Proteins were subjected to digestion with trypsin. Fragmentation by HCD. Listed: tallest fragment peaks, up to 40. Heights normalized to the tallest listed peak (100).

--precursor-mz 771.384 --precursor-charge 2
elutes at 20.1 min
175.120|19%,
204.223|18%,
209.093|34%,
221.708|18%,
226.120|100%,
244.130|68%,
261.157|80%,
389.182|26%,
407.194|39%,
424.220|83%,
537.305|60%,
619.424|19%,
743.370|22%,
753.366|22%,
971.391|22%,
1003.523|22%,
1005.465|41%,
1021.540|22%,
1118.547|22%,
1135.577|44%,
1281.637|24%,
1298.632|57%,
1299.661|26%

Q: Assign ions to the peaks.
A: [(261.157, "y2"), (424.220, "y3"), (537.305, "y4"), (1021.540, "y8"), (1135.577, "y9"), (1298.632, "y10"), (244.130, "b2"), (407.194, "b3"), (1005.465, "b8"), (1118.547, "b9"), (1003.523, "y8-H2O"), (226.120, "b2-H2O"), (389.182, "b3-H2O")]

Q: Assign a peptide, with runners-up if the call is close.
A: DKYNEQNIIYNK, probability 0.99